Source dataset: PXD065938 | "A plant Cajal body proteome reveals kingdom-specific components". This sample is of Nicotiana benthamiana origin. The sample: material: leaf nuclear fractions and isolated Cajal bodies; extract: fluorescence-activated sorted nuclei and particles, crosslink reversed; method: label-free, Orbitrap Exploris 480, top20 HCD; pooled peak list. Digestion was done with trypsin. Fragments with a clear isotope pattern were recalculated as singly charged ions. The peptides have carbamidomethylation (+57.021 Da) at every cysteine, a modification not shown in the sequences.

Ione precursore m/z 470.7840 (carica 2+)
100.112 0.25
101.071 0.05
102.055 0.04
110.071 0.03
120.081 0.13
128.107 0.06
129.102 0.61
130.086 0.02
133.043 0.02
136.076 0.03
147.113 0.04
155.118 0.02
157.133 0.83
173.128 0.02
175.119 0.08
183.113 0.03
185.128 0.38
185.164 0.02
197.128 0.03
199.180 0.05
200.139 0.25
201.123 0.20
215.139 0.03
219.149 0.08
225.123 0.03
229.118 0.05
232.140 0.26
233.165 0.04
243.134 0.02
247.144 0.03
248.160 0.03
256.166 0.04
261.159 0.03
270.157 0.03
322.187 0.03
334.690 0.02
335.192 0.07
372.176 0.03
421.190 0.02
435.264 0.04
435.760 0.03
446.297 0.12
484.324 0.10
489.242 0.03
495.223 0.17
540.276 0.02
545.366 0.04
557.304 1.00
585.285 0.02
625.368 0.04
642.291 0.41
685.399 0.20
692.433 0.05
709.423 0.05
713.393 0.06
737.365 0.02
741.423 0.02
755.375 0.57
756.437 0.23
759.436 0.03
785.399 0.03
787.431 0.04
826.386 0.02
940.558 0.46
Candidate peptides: {"ALAKPIDGR": "99%"}
Modifications: none
Mass error: +3.5 ppm
Bond coverage: 6 of 8
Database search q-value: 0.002
Stretches of unproven order: P5-D7
Assigned peaks: 157.133 [a2] | 175.119 [y1] | 185.128 [b2] | 200.139 [int AK] | 201.123 [int ID-CO] | 229.118 [int ID] | 232.140 [y2] | 256.166 [b3] | 334.690 [y6-NH3^2] | 435.264 [y8^2] | 540.276 [y5-NH3] | 557.304 [y5] | 685.399 [y6] | 709.423 [b7] | 756.437 [y7] | 940.558 [p]